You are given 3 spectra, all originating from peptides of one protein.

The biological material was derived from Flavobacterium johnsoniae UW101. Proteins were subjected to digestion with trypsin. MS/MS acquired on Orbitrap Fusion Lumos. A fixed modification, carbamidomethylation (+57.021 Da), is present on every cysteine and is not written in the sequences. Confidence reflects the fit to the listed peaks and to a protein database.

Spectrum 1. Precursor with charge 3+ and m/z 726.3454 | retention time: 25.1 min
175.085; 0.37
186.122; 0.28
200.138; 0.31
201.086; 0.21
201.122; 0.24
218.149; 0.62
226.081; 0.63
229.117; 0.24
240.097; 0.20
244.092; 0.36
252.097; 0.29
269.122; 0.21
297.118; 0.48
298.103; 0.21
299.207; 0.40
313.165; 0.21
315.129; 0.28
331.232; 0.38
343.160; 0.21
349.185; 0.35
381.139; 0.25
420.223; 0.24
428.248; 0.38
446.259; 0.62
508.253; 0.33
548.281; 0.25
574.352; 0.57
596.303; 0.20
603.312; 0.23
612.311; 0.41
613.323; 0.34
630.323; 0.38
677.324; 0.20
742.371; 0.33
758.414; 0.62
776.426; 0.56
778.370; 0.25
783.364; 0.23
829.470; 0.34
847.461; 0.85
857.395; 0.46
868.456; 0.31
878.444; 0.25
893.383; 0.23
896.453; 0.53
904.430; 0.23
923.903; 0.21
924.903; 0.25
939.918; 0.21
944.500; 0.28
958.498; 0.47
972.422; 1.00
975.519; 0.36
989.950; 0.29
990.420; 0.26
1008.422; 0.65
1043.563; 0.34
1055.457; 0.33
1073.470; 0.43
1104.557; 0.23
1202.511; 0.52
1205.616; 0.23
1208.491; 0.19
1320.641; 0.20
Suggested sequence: KAVENAEDDTEQAW[+15.9949]KDLAK
Reliability: 0.90
Fragment assignments: 200.138 b2, 201.086 internal-AE, 201.122 y2-NH3, 218.149 y2, 226.081 internal-EN-H2O, 229.117 internal-VE, 244.092 internal-EN, 297.118 internal-ENA-H2O, 299.207 b3, 315.129 internal-ENA, 331.232 y3, 343.160 internal-VEN, 428.248 b4, 446.259 y4, 574.352 y5, 596.303 b6-NH3, 603.312 y10^2+, 613.323 b6, 742.371 b7, 758.414 y6-H2O, 776.426 y6, 847.461 y7, 857.395 b8, 923.903 b16^2+, 939.918 y16^2+, 958.498 y8-NH3, 972.422 b9, 975.519 y8, 1055.457 b10-H2O, 1073.470 b10, 1104.557 y9, 1202.511 b11, 1205.616 y10, 1320.641 y11

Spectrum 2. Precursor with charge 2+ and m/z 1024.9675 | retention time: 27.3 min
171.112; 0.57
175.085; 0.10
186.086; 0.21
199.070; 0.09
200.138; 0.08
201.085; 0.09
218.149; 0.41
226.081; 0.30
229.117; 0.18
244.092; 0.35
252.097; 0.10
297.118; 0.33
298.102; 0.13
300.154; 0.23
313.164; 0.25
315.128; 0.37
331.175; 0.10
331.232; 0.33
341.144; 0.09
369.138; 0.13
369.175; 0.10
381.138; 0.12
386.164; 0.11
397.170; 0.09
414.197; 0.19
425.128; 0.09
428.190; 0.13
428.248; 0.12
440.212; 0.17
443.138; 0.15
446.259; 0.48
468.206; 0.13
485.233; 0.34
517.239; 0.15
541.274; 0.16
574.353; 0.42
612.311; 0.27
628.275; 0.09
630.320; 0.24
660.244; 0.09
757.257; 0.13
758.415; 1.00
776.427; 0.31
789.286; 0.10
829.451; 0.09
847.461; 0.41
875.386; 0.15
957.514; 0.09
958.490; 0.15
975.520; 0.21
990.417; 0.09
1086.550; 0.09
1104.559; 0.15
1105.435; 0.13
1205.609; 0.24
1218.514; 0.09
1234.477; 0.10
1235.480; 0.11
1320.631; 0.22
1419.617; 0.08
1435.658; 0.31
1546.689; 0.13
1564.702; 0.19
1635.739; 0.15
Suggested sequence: AVENAEDDTEQAW[+15.9949]KDLAK
Reliability: 0.90
Fragment assignments: 171.112 b2, 186.086 internal-NA, 200.138 y2-H2O, 201.085 internal-AE, 218.149 y2, 226.081 internal-EN-H2O, 229.117 internal-VE, 244.092 internal-EN, 297.118 internal-ENA-H2O, 300.154 b3, 315.128 internal-ENA, 331.175 internal-W[+15.9949]K, 331.232 y3, 397.170 b4-NH3, 414.197 b4, 428.248 y4-H2O, 446.259 y4, 468.206 b5-NH3, 485.233 b5, 517.239 internal-AW[+15.9949]KD, 574.353 y5, 758.415 y6-H2O, 776.427 y6, 829.451 y7-H2O, 847.461 y7, 875.386 y15^2+, 957.514 y8-H2O, 958.490 y8-NH3, 975.520 y8, 1086.550 y9-H2O, 1104.559 y9, 1205.609 y10, 1320.631 y11, 1435.658 y12, 1546.689 y13-H2O, 1564.702 y13, 1635.739 y14

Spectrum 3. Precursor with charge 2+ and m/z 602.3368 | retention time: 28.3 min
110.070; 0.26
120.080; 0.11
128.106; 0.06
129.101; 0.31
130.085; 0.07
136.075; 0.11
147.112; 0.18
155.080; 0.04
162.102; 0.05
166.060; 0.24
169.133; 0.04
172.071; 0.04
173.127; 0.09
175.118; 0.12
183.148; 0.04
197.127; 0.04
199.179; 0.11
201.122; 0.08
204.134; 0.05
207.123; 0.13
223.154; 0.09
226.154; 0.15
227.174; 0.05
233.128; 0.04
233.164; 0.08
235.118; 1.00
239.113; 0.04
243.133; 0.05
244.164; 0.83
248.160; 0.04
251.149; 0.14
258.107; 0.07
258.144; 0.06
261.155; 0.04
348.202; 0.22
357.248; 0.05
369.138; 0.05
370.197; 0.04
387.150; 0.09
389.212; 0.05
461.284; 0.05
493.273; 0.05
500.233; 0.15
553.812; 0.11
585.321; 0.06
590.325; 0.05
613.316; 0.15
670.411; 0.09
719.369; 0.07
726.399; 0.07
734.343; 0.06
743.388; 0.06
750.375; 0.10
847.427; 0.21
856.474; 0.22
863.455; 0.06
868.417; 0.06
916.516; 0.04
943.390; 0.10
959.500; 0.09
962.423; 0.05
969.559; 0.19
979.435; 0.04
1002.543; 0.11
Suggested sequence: PHIIEEQIPK
Reliability: 0.99
Fragment assignments: 110.070 immonium H, 129.101 y1-H2O, 130.085 y1-NH3, 147.112 y1, 199.179 internal-II-CO, 207.123 a2, 223.154 internal-HI-CO, 226.154 y2-H2O, 227.174 internal-II, 235.118 b2, 243.133 internal-IE, 244.164 y2, 251.149 internal-HI, 258.107 internal-EQ, 348.202 b3, 357.248 y3, 369.138 internal-EEQ-H2O, 387.150 internal-EEQ, 461.284 b4, 493.273 internal-HIIE, 500.233 internal-IEEQ, 553.812 y9^2+, 590.325 b5, 719.369 b6, 743.388 y6, 847.427 b7, 856.474 y7, 969.559 y8

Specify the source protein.
N-acetylmuramic acid 6-phosphate etherase (murQ, A5FAF8).

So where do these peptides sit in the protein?
PHIIEEQIPK (37-46), KAVENAEDDTEQAWKDLAK (107-125), AVENAEDDTEQAWKDLAK (108-125).

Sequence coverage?
A total of 29 of 275 residues (11%).